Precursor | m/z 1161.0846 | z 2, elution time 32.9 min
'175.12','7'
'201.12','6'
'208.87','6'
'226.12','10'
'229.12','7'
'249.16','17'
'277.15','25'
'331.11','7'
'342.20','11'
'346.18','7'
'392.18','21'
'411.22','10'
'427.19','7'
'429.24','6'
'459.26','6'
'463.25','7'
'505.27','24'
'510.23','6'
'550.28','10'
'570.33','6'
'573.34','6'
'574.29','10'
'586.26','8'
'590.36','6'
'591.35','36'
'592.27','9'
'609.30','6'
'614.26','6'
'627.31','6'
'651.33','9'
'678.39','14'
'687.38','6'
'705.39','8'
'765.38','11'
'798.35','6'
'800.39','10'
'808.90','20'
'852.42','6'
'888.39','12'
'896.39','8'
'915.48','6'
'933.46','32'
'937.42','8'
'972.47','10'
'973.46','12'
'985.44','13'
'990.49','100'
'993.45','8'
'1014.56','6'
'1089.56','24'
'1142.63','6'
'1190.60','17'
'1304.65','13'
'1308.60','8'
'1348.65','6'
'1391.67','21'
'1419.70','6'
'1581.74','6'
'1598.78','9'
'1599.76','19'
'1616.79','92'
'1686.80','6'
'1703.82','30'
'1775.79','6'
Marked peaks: 201.12 [internal LS] | 226.12 [internal PQ] | 229.12 [internal LD] | 249.16 [a2] | 277.15 [b2] | 342.20 [internal LDL] | 392.18 [internal YLD] | 427.19 [internal PQSN] | 429.24 [internal LDLS] | 463.25 [y4] | 505.27 [b4] | 550.28 [y5] | 627.31 [internal PQSNTV] | 651.33 [y6] | 687.38 [b6-18] | 705.39 [b6] | 765.38 [y7] | 800.39 [y16-17(2+)] | 808.90 [y16(2+)] | 852.42 [y17(2+)] | 933.46 [y9] | 972.47 [y10-18] | 973.46 [y10-17] | 990.49 [y10] | 1089.56 [y11] | 1190.60 [y12] | 1304.65 [y13] | 1391.67 [y14] | 1598.78 [y16-18] | 1599.76 [y16-17] | 1616.79 [y16] | 1686.80 [y17-17] | 1703.82 [y17]
Call: LYLDLSPQSNTVGPANTSNTTK
Assignment confidence: 0.98
Theoretical neutral mass: 2320.1547 Da | Explained intensity: 70% | Bonds covered: 14 of 21 | Order not fixed by the main ion series: L1-Y2, L3-D4, P7-Q8, P14-A15, N19-K22

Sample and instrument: Source species: Pocillopora acuta. The study asks which coral proteins change at the onset of metamorphosis, from swimming planula to the metamorphosis-committed settler (stage 4). Pools of larvae from distinct brooding Pocillopora acuta parent colonies were sampled at both stages to consider maternal carry-over effects. Digestion enzyme: trypsin. Spectra from Q Exactive HF, fragmentation method HCD.